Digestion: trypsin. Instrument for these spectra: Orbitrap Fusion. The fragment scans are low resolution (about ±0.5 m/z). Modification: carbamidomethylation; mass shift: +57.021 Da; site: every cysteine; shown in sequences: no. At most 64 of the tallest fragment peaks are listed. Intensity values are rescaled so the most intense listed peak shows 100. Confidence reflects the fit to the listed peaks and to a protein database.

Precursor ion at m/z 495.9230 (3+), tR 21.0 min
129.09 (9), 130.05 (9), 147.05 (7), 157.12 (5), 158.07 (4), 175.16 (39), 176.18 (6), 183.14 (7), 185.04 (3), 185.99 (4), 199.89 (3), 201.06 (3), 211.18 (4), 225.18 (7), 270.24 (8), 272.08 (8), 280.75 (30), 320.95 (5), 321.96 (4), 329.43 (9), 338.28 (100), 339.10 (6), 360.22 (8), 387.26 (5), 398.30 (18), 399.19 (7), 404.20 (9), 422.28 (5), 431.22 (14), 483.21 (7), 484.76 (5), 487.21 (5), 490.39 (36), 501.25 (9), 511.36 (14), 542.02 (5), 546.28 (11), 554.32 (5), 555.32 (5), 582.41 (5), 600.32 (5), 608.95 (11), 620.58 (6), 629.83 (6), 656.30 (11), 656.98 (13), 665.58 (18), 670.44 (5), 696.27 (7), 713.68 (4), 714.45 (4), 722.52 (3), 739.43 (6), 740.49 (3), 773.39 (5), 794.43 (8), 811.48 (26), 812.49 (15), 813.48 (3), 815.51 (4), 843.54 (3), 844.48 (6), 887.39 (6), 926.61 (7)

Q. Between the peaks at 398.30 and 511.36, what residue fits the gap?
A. The spacing comes out at 113.06. That corresponds to leucine or isoleucine (L/I), residue mass 113.08.

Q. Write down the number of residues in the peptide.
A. Residue count: 12.

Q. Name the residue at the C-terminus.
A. R, that is, arginine.

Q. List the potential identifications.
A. RIQLANDDRNDR
P(correct): 99%
Next best: n/a

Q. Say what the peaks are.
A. 129.09 [a1], 157.12 [y1-H2O], 175.16 [y1], 270.24 [b2], 272.08 [y2-H2O], 280.75 [y4++], 338.28 [y5++], 398.30 [b3], 404.20 [y3], 511.36 [b4], 542.02 [b9++], 582.41 [b5], 608.95 [y10++], 656.30 [b11++ or y11-H2O++], 665.58 [y11++], 773.39 [y6-NH3], 794.43 [b7-NH3], 811.48 [b7], 812.49 [b7 13C], 926.61 [b8]

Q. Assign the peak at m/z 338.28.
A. mz=338.28; ion=y5++; description=the last 5 residues (DRNDR), charge 2+

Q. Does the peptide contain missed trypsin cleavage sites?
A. Number missed: 2, directly after R1 and R9.

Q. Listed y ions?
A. y1, y3, y4, y5, y10 and y11.